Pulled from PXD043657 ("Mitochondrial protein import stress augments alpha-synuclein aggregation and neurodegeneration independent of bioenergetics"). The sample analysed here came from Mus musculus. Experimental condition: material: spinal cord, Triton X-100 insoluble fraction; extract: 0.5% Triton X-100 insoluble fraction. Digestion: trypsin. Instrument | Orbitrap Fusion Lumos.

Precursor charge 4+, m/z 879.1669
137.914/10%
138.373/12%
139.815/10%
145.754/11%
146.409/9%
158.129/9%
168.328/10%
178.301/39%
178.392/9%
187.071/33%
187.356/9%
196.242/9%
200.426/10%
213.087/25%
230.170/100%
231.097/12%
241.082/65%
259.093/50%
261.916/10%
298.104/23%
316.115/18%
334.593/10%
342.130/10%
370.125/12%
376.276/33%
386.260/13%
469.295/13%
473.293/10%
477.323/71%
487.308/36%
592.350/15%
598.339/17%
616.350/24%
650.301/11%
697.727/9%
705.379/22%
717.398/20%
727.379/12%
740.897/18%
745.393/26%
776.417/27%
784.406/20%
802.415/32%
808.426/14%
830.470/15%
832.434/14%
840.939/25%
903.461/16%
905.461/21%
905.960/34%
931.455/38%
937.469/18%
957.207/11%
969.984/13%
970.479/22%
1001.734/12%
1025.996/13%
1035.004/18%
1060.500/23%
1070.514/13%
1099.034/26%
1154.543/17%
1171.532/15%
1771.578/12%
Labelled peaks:
187.071 → internal EG
230.170 → intact tag
231.097 → internal EE-CO
241.082 → internal EE-H2O
259.093 → internal EE
298.104 → internal EEG-H2O
316.115 → internal EEG
376.276 → y1
469.295 → b2-H2O
473.293 → internal K(tmt)D
477.323 → y2
487.308 → b2
592.350 → y3
598.339 → b3-H2O
616.350 → b3
705.379 → y8^2+
717.398 → a4
727.379 → b4-H2O
740.897 → y9^2+
745.393 → b4
776.417 → y10^2+
784.406 → b5-H2O
802.415 → b5
808.426 → y5
840.939 → y11^2+
903.461 → a6
905.461 → y12^2+
905.960 → y12^2+ isotope
931.455 → b6
937.469 → y6
969.984 → y13^2+
970.479 → y13^2+ isotope
1025.996 → y14-NH3^2+
1060.500 → b7
1154.543 → y17-NH3^2+
1171.532 → b8-H2O
Putative IDs:
- EK(tmt)EEGEEEEGAEEEEAAK(tmt)DESEDTK(tmt) | confident
Modifications: a TMT 6/10/11-plex tag on K2, a TMT 6/10/11-plex tag on K18 and a TMT 6/10/11-plex tag on K25
Monoisotopic mass: 3512.6258 Da
Intensity explained: 72%
Bond coverage: 17 of 24
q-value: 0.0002
Precursor neutral mass: 3512.638 Da
Order not shown by the fragments: E1-K2, E8-E12, K18-D19, S21-E22